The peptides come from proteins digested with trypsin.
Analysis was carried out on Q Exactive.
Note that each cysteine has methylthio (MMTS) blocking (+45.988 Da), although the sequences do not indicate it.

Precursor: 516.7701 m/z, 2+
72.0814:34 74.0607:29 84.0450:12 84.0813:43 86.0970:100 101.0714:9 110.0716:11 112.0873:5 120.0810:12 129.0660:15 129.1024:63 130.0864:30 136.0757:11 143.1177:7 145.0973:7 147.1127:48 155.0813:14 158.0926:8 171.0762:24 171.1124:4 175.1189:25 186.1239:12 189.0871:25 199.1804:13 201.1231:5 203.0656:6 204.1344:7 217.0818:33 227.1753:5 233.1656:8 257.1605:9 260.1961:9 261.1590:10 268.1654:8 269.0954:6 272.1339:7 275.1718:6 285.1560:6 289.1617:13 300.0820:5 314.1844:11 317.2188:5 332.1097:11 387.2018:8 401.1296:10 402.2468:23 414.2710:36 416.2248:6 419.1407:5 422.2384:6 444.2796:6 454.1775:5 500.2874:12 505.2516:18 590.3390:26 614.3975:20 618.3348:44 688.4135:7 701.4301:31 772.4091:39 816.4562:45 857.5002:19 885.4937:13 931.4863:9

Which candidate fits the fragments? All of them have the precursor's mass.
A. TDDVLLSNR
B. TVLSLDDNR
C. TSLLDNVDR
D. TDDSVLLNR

Answer D: TDDSVLLNR. Per candidate, the matched b and y ions number 7 for A, 4 for B, 3 for C and 10 for D.

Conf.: 99%
Explained peaks:
72.0814	V immonium
74.0607	a1
86.0970	L/I immonium
112.0873	R-NH3 immonium
158.0926	y1-NH3
175.1189	y1
189.0871	a2
217.0818	b2
272.1339	y2-NH3
289.1617	y2
332.1097	b3
401.1296	b4-H2O
402.2468	y3
419.1407	b4
614.3975	y5
701.4301	y6
816.4562	y7
931.4863	y8
Likely co-fragmented peptide: RGQYIPGLK [z=2] - y1 147.1127, y2 260.1961, y3 317.2188, y4 414.2710, b4 505.2516, b5 618.3348, b7 772.4091, b8 885.4937